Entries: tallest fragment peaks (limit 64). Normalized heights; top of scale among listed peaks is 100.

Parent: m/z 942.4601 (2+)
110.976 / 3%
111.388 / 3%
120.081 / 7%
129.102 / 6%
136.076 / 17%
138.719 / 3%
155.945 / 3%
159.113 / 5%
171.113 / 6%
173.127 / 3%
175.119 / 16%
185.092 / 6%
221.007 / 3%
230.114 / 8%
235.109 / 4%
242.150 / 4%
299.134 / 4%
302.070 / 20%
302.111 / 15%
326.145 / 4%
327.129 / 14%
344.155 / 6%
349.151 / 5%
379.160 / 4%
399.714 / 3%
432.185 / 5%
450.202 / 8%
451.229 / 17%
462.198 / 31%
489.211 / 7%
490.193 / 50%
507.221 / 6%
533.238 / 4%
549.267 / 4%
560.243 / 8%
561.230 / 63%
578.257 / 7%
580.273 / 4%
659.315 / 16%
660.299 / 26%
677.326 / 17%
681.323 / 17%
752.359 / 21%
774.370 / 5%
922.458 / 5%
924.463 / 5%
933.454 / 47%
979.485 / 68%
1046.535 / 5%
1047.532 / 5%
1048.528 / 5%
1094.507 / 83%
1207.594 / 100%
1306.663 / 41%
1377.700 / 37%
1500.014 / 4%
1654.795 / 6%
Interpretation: QTGGYAVIDGGLATEFER, confident, 99%
Modifications: none | Molecular formula: C82H126N22O29 | Theoretical neutral mass: 1882.9061 Da | Bond coverage: 13 of 17 | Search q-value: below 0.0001
Assignments: 175.119 -> y(1) | 451.229 -> y(3) | 580.273 -> y(4) | 681.323 -> y(5) | 752.359 -> y(6) | 922.458 -> y(8) | 979.485 -> y(9) | 1094.507 -> y(10) | 1207.594 -> y(11) | 1306.663 -> y(12) | 1377.700 -> y(13) | 1654.795 -> y(16) | 230.114 -> b(2) | 344.155 -> b(4) | 507.221 -> b(5) | 578.257 -> b(6) | 677.326 -> b(7) | 326.145 -> b(4)-H2O | 327.129 -> b(4)-NH3 | 489.211 -> b(5)-H2O | 490.193 -> b(5)-NH3 | 560.243 -> b(6)-H2O | 561.230 -> b(6)-NH3 | 659.315 -> b(7)-H2O | 660.299 -> b(7)-NH3 | 933.454 -> p-H2O²⁺ | 171.113 -> AV internal | 235.109 -> YA internal | 242.150 -> GLA internal | 349.151 -> GGYA internal | 379.160 -> TGGY internal | 120.081 -> F immonium | 136.076 -> Y immonium

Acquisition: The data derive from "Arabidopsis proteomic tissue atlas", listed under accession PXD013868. The sample comes from Arabidopsis thaliana. The proteins had been digested by trypsin. Instrument: Q Exactive HF; fragmentation: HCD.